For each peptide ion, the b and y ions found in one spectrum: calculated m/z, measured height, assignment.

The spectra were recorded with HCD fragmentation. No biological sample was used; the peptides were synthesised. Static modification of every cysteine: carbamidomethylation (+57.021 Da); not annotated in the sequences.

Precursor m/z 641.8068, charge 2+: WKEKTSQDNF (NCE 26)
166.086;0.140 [y1]
280.129;0.280 [y2]
315.182;0.320 [b2]
395.156;0.080 [y3]
444.224;0.160 [b3]
502.246;0.130 [b8 2+]
523.215;0.060 [y4]
548.767;0.240 [y9 2+]
559.267;0.680 [b9 2+]
572.319;0.140 [b4]
673.367;0.110 [b5]
711.294;0.120 [y6]
760.399;0.070 [b6]
839.389;0.190 [y7]
888.457;0.190 [b7]
968.432;1.000 [y8]
1003.484;0.350 [b8]
1096.527;0.190 [y9]
1117.527;0.080 [b9]

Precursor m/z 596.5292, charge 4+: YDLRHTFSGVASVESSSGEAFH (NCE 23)
156.077;0.428 [y1]
229.119;0.051 [b5 3+]
303.145;0.061 [y2]
324.143;0.092 [y6 2+]
367.659;0.102 [y7 2+]
374.182;0.122 [y3]
411.175;0.092 [y8 2+]
445.554;0.071 [b12 3+]
467.233;0.031 [b7 2+]
475.696;0.061 [y9 2+]
478.577;0.051 [b13 3+]
503.225;0.092 [y4]
521.591;0.163 [b14 3+]
539.259;0.071 [b9 2+]
550.602;0.082 [b15 3+]
560.246;0.653 [y5]
588.793;0.235 [b10 2+]
624.312;0.479 [b11 2+]
647.278;0.561 [y6]
667.828;1.000 [b12 2+]
717.362;0.347 [b13 2+]
734.310;0.255 [y7]
781.884;0.745 [b14 2+]
821.342;0.418 [y8]
825.400;0.163 [b15 2+]
950.385;0.122 [y9]

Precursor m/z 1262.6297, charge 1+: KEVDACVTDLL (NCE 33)
245.186;0.050 [y2]
258.145;0.170 [b2]
357.213;0.380 [b3]
472.240;0.580 [b4]
543.277;0.520 [b5]
703.308;0.880 [b6]
720.360;0.030 [y6]
802.376;0.850 [b7]
903.424;0.330 [b8]
1018.451;1.000 [b9]
1131.535;0.420 [b10]

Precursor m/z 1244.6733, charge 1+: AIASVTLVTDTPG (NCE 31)
173.092;0.282 [y2]
185.128;0.239 [b2]
256.166;0.268 [b3]
274.140;0.085 [y3]
343.198;0.253 [b4]
442.266;0.296 [b5]
543.314;1.000 [b6]
656.398;0.549 [b7]
702.367;0.099 [y7]
755.466;0.282 [b8]
856.514;0.127 [b9]

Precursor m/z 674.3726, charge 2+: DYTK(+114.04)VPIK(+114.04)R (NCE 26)
175.119;0.060 [y1]
279.098;0.060 [b2]
380.145;0.030 [b3]
417.257;0.040 [y2]
484.804;0.080 [y6 2+]
535.327;0.220 [y7 2+]
616.859;0.060 [y8 2+]
622.283;0.060 [b4]
627.394;1.000 [y4]
721.352;0.200 [b5]
726.462;0.360 [y5]
968.600;0.100 [y6]
1069.648;0.060 [y7]
1173.626;0.020 [b8]

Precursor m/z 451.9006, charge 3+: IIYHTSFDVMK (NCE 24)
147.113;0.110 [y1]
227.175;0.130 [b2]
264.152;0.010 [b4 2+]
278.153;0.090 [y2]
377.222;0.110 [y3]
482.731;0.570 [y8 2+]
489.240;0.020 [b8 2+]
492.249;0.050 [y4]
527.298;0.020 [b4]
564.263;1.000 [y9 2+]
620.805;0.910 [y10 2+]
639.317;0.070 [y5]
726.349;0.140 [y6]
827.397;0.410 [y7]
964.456;0.110 [y8]
977.473;0.020 [b8]
1076.541;0.020 [b9]

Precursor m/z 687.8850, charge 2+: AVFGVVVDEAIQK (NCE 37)
147.113;0.190 [y1]
171.113;0.990 [b2]
275.171;0.790 [y2]
318.181;0.170 [b3]
375.203;1.000 [b4]
388.255;0.630 [y3]
459.293;0.550 [y4]
474.271;0.270 [b5]
573.340;0.050 [b6]
588.335;0.480 [y5]
703.362;0.630 [y6]
802.430;0.840 [y7]
901.499;0.790 [y8]
1000.567;0.110 [y9]
1057.589;0.300 [y10]
1204.657;0.130 [y11]

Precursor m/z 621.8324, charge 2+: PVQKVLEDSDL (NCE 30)
132.102;0.300 [y1]
197.128;0.520 [b2]
247.129;0.460 [y2]
325.187;0.290 [b3]
334.161;0.100 [y3]
397.742;0.070 [b7 2+]
449.188;0.060 [y4]
453.282;0.210 [b4]
455.256;0.190 [b8 2+]
498.772;0.110 [b9 2+]
552.350;0.310 [b5]
556.285;1.000 [b10 2+]
573.306;0.010 [y10 2+]
578.230;0.080 [y5]
665.434;0.290 [b6]
691.314;0.080 [y6]
790.383;0.040 [y7]
794.477;0.220 [b7]
909.504;0.120 [b8]
918.478;0.130 [y8]
996.536;0.140 [b9]
1046.536;0.300 [y9]
1111.563;0.240 [b10]
1145.605;0.120 [y10]